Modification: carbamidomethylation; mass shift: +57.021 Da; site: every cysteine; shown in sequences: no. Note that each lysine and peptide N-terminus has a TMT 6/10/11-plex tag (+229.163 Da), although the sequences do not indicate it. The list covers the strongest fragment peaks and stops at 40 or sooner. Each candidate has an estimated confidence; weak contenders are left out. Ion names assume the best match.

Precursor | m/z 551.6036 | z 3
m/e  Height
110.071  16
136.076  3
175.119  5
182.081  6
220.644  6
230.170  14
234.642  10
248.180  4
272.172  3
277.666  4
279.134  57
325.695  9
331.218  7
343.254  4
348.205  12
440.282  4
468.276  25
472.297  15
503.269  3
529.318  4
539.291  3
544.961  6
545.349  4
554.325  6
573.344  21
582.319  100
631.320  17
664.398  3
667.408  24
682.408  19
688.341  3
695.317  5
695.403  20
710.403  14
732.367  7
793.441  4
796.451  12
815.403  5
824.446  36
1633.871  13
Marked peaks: y1 +R = 175.119, y5 = 695.317, b1 +L = 343.254, b2 +E = 472.297, b3 +T = 573.344, b4 +H = 710.403, y5-CH4SO = 631.320, y6-CH4SO = 732.367, b5-CH4SO = 793.441, a3 = 545.349, a4 = 682.408, immonium H = 110.071, intact tag = 230.170
Interpretation: LETHM(ox)TPEM(ox)FR - 0.99
Mods: oxidation on M5 and oxidation on M9
Theoretical neutral mass: 1651.7901 Da
Explained intensity: 27%
Bond coverage: 6 of 10
Organism: Mus musculus
Measured neutral mass: 1651.789 Da
Order taken from the database: M5-T6, P7-F10

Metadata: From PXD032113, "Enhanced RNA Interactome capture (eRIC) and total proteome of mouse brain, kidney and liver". Sampled organism(s): Mus musculus. Sample conditions: strain: C57BL/6J; genotype: wild type. The proteins were cleaved with trypsin. Data acquired on Orbitrap Fusion Lumos.